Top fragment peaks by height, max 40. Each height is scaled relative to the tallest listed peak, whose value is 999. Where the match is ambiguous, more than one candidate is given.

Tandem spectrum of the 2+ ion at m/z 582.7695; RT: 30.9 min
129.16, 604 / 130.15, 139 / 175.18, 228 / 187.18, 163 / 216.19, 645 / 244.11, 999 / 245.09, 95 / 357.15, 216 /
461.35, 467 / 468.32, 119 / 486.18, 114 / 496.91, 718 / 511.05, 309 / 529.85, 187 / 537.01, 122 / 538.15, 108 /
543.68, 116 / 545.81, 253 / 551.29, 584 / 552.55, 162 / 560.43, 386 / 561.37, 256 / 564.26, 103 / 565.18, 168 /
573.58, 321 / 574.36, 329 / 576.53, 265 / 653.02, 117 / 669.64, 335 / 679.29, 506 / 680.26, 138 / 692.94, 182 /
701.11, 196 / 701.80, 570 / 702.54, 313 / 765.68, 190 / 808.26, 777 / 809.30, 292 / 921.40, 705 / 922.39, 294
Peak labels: 175.18 -> y1; 216.19 -> a2; 244.11 -> b2; 357.15 -> b3; 461.35 -> y7^2; 486.18 -> b4; 496.91 -> y8^2; 573.58 -> precursor-H2O^2; 679.29 -> y5; 680.26 -> y5 isotope; 808.26 -> y6; 809.30 -> y6 isotope; 921.40 -> y7; 922.39 -> y7 isotope
What it could be: {"(cam)-DALESC(cam)KER": 0.55, "D(cam)ALESC(cam)KER": 0.35}
The doubt is over which residue is modified.
Observed mass: 1163.524 Da

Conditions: The protease here was trypsin. These are HCD spectra. Fragments were measured at unit resolution, so match them within 0.5 m/z.